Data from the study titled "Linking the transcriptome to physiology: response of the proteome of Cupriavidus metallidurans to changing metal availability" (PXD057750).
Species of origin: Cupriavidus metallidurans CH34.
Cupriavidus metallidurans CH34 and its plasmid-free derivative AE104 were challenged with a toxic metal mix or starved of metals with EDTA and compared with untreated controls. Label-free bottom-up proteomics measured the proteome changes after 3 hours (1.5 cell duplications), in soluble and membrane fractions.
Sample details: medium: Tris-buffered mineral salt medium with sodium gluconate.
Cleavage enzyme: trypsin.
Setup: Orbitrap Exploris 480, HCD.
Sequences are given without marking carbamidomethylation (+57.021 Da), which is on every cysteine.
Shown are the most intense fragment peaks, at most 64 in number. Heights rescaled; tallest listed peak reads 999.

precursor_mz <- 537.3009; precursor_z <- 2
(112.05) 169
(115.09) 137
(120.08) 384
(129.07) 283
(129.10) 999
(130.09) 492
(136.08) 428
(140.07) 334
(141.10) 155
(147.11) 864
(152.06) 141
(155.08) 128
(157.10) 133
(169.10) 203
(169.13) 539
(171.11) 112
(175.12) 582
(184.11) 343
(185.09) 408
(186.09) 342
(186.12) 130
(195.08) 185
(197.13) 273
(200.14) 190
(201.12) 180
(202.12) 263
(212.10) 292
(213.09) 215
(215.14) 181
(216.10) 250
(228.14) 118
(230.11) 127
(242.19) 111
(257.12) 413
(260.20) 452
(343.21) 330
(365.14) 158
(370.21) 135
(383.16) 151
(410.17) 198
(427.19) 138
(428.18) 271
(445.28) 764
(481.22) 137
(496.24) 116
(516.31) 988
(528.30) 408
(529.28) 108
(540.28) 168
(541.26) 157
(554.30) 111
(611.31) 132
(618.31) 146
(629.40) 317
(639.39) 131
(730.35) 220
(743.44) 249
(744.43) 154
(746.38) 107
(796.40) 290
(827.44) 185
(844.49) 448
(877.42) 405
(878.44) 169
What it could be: {"QTTNIAGQLK": "99%"}
Elemental formula: C45H80N14O16; Calculated mass: 1072.5877 Da; Intensity explained: 49%; Bonds covered: 7 of 9; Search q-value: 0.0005
Annotation:
(112.05) 169 = unassigned
(115.09) 137 = unassigned
(120.08) 384 = unassigned
(129.07) 283 = unassigned
(129.10) 999 = y1-H2O
(130.09) 492 = y1-NH3
(136.08) 428 = unassigned
(140.07) 334 = unassigned
(141.10) 155 = unassigned
(147.11) 864 = y1
(152.06) 141 = unassigned
(155.08) 128 = unassigned
(157.10) 133 = unassigned
(169.10) 203 = unassigned
(169.13) 539 = unassigned
(171.11) 112 = unassigned
(175.12) 582 = unassigned
(184.11) 343 = unassigned
(185.09) 408 = unassigned
(186.09) 342 = unassigned
(186.12) 130 = unassigned
(195.08) 185 = unassigned
(197.13) 273 = unassigned
(200.14) 190 = unassigned
(201.12) 180 = unassigned
(202.12) 263 = a2
(212.10) 292 = b2-H2O
(213.09) 215 = b2-NH3
(215.14) 181 = unassigned
(216.10) 250 = unassigned
(228.14) 118 = unassigned
(230.11) 127 = b2
(242.19) 111 = y2-H2O
(257.12) 413 = int AGQ
(260.20) 452 = y2
(343.21) 330 = unassigned
(365.14) 158 = unassigned
(370.21) 135 = int IAGQ
(383.16) 151 = unassigned
(410.17) 198 = unassigned
(427.19) 138 = b4-H2O
(428.18) 271 = b4-NH3
(445.28) 764 = y4
(481.22) 137 = unassigned
(496.24) 116 = unassigned
(516.31) 988 = y5
(528.30) 408 = parent-H2O++
(529.28) 108 = unassigned
(540.28) 168 = b5-H2O
(541.26) 157 = b5-NH3
(554.30) 111 = unassigned
(611.31) 132 = b6-H2O
(618.31) 146 = unassigned
(629.40) 317 = y6
(639.39) 131 = unassigned
(730.35) 220 = unassigned
(743.44) 249 = y7
(744.43) 154 = unassigned
(746.38) 107 = unassigned
(796.40) 290 = b8-H2O
(827.44) 185 = unassigned
(844.49) 448 = y8
(877.42) 405 = unassigned
(878.44) 169 = unassigned